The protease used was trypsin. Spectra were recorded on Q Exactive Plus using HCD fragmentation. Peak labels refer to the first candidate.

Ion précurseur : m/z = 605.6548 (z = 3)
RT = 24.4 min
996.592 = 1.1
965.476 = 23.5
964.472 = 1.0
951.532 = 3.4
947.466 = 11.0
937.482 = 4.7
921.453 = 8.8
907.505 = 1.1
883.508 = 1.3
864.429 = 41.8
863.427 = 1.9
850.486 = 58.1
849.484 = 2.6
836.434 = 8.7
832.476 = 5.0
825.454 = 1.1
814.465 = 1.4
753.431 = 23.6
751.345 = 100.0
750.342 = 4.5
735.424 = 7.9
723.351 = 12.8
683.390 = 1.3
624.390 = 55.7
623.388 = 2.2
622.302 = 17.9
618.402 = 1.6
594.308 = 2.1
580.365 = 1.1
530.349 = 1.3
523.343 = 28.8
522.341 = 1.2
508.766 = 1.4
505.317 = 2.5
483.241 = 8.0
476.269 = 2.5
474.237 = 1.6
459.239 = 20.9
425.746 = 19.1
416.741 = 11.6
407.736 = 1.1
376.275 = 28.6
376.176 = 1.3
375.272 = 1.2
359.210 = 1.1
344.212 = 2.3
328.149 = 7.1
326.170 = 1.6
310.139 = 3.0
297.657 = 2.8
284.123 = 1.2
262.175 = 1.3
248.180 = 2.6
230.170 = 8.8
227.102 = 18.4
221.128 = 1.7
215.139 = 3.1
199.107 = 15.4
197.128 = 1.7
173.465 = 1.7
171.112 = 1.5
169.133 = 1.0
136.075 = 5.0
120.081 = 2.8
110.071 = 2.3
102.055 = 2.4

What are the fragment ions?
ion	m/z
y1 +K[TMT6plex]	376.275
y2 +F	523.343
y2^2+	262.175
y3 +T	624.390
y4 +E	753.431
y5 +P	850.486
y5^2+	425.746
y6 +T	951.532
y6^2+	476.269
b1 +[TMT6plex]-N	344.212
b2 +D	459.239
b3 +Y	622.302
b4 +E	751.345
b5 +I	864.429
b6 +T	965.476
y4-H2O	735.424
y5-H2O	832.476
y5-H2O^2+	416.741
b6-H2O	947.466
a3	594.308
a4	723.351
a5	836.434
a6	937.482
int. TP-CO	171.112
int. IT-H2O	197.128
int. TP	199.107
int. IT	215.139
int. PE	227.102
int. TPE-H2O	310.139
int. TPE	328.149
imm. E	102.055
imm. F	120.081
imm. Y	136.075
cleaved tag	230.170

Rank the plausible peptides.
[TMT6plex]-NDYEITPETFK[TMT6plex] [very high]